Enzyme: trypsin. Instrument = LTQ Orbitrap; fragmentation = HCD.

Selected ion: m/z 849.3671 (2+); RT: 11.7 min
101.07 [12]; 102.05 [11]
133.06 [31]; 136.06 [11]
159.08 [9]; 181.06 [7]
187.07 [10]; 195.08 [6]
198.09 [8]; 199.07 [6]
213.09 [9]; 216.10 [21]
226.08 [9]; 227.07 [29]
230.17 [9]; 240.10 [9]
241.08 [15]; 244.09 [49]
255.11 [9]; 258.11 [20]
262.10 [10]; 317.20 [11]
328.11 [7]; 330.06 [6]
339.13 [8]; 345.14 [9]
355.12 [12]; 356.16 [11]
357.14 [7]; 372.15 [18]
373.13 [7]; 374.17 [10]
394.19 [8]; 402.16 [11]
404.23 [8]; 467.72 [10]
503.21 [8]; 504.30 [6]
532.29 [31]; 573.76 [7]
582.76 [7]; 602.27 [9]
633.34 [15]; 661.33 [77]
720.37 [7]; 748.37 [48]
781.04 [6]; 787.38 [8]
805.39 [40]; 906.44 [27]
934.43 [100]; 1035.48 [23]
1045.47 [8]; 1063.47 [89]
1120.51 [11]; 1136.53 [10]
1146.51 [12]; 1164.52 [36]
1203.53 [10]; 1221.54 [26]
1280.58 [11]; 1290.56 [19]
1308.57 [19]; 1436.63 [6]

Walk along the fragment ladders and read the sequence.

Neutral mass 1696.720 Da (precursor m/z 849.3671, 2+).

b series from the N-terminal end, starting value H+ (1.007):
b1 317.20: +316.19 = S with the terminal +229.16
b2 404.23: +87.03 = S
b3 532.29: +128.06 = Q
b4 661.33: +129.04 = E
b5 748.37: +87.04 = S
b6 805.39: +57.02 = G
b7 934.43: +129.04 = E
b8 1063.47: +129.04 = E
b9 1164.52: +101.05 = T
b10 1221.54: +57.02 = G
b11 1308.57: +87.03 = S
b12 1436.63: +128.06 = Q
Difference between MH+ less water and the last b ion: 243.09 = possibly D + Q, or E + N, or G + W (order not shown)

Partial sequence: (tmt)-SSQESGEETGSQ<243.09>.

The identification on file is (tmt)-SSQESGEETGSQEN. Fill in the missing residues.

The gap of 243.09 is EN, calculated 243.086.
The whole peptide comes to 1696.723 Da, against 1696.720 measured.

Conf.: 99%
Peaks accounted for: 101.07 = immonium Q, 102.05 = immonium E, 133.06 = y1, 159.08 = internal TG, 187.07 = internal GE, 198.09 = internal SQ-H2O, 216.10 = internal SQ, 230.17 = intact tag, 240.10 = internal QE-H2O, 244.09 = y2-H2O, 258.11 = internal QE, 262.10 = y2, 317.20 = b1, 345.14 = internal SQE, 372.15 = y3-H2O, 373.13 = y3-NH3, 374.17 = internal TGSQ, 402.16 = internal QESG, 404.23 = b2, 504.30 = a3, 532.29 = b3, 633.34 = a4, 661.33 = b4, 720.37 = a5, 748.37 = b5, 787.38 = b6-H2O, 805.39 = b6, 906.44 = a7, 934.43 = b7, 1035.48 = a8, 1045.47 = b8-H2O, 1063.47 = b8, 1136.53 = a9, 1146.51 = b9-H2O, 1164.52 = b9, 1203.53 = b10-H2O, 1221.54 = b10, 1280.58 = a11, 1290.56 = b11-H2O, 1308.57 = b11, 1436.63 = b12